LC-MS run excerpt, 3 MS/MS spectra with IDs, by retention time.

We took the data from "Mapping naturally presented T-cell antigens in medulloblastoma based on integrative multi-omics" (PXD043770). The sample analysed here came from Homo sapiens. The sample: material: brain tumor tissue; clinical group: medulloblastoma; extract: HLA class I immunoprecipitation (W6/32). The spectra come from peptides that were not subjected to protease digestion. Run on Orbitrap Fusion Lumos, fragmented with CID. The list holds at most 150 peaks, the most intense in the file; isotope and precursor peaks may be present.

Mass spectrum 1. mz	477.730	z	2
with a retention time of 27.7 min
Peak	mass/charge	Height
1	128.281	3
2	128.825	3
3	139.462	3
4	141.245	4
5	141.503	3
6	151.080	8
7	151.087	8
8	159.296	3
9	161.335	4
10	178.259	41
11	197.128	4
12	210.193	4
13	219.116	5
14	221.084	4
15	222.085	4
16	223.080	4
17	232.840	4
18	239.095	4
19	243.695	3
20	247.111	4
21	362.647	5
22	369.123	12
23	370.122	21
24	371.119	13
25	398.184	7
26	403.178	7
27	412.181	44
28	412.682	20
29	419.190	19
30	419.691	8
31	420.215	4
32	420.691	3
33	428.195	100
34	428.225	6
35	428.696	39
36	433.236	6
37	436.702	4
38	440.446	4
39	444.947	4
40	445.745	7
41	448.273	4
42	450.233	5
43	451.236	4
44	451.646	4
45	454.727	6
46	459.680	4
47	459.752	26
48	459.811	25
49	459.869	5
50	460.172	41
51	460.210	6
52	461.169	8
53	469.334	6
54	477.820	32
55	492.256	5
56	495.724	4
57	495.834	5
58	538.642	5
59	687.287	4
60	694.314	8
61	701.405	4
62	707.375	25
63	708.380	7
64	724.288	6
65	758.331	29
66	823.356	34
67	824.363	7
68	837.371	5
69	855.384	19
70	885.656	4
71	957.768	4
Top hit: VPASHDSEL
Match confidence: confident
Also possible: -
Labelled peaks: {"428.20": "y8^2", "412.18": "b8^2", "428.70": "y8^2 M+1", "823.36": "b8", "758.33": "y7", "412.68": "b8^2 M+1", "419.19": "y8-18^2", "855.38": "y8", "694.31": "b7", "419.69": "y8-18^2 M+1", "824.36": "b8 M+1", "403.18": "b8-18^2", "492.26": "b5", "837.37": "y8-18", "687.29": "y6", "197.13": "b2"}

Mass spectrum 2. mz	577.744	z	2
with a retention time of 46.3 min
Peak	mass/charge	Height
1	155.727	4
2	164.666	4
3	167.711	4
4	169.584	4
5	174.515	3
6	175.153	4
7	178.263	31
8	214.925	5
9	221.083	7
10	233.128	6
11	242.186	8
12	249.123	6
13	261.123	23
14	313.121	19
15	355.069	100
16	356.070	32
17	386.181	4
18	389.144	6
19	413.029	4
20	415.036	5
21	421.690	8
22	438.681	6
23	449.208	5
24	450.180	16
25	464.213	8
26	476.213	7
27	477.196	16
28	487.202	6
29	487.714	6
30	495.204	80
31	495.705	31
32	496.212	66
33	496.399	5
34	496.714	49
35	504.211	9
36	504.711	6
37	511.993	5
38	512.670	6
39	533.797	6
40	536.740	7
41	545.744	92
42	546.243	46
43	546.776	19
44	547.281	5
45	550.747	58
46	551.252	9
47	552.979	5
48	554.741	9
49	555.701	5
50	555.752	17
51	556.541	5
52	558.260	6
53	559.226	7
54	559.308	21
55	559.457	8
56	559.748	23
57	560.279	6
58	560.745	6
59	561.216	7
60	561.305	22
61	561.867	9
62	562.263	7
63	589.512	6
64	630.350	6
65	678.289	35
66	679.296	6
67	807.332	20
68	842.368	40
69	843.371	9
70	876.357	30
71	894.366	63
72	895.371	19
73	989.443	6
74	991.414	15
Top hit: YPSEVEHM[Oxidation]F
Match confidence: confident
Also possible: -
Labelled peaks: {"545.74": "prec-64^2", "495.20": "b8^2", "894.37": "y7", "546.24": "prec-64^2 M+1", "842.37": "b7", "678.29": "y5", "495.71": "b8^2 M+1", "876.36": "y7-18", "261.12": "b2", "807.33": "y6", "313.12": "y2", "895.37": "y7 M+1", "450.18": "y3", "477.20": "b4", "991.41": "y8", "843.37": "b7 M+1", "421.69": "b7^2", "561.22": "y4-18", "249.12": "y2-64", "233.13": "a2", "438.68": "y7-18^2", "679.30": "y5 M+1", "487.20": "y8-18^2", "558.26": "b5-18", "386.18": "y3-64"}

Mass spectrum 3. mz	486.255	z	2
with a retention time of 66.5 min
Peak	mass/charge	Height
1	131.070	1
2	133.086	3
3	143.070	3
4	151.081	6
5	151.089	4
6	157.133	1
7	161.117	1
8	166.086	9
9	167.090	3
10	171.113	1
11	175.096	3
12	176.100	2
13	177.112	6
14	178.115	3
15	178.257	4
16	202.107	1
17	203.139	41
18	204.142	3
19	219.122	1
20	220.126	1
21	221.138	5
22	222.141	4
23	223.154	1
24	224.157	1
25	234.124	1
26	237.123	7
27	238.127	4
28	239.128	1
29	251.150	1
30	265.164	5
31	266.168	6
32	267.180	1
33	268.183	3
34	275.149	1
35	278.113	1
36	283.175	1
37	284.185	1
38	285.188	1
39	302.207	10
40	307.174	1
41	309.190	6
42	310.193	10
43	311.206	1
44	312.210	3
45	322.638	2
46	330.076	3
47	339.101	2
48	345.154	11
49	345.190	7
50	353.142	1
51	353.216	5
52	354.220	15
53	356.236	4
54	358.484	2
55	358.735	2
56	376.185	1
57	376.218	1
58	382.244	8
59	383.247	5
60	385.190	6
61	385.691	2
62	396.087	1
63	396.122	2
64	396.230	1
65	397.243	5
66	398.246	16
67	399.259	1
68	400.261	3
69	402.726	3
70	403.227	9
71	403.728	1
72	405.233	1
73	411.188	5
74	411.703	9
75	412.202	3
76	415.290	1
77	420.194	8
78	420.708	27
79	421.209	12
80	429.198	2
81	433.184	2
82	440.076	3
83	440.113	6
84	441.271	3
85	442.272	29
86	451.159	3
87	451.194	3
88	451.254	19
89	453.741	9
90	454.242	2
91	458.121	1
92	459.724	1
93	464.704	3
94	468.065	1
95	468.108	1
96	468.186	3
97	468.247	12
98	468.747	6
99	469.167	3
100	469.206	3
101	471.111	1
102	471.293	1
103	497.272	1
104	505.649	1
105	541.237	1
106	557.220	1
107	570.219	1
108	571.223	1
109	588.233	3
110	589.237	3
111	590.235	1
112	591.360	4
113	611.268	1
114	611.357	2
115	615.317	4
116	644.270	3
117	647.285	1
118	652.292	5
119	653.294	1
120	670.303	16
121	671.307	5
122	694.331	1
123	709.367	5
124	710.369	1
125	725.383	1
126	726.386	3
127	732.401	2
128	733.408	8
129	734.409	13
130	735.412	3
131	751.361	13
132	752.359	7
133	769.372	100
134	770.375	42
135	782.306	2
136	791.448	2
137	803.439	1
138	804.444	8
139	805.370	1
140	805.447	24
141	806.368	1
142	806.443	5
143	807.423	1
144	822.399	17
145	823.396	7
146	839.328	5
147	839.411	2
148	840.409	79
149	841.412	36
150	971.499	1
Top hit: EPDTNLVAL
Match confidence: confident
Also possible: -
Labelled peaks: {"769.37": "b7", "840.41": "b8", "770.38": "b7 M+1", "203.14": "y2", "841.41": "b8 M+1", "822.40": "b8-18", "670.30": "b6", "751.36": "b7-18", "302.21": "y3", "823.40": "b8-18 M+1", "752.36": "b7-18 M+1", "671.31": "b6 M+1", "652.29": "b6-18", "204.14": "y2 M+1", "415.29": "y4", "971.50": "prec", "653.29": "b6-18 M+1", "557.22": "b5"}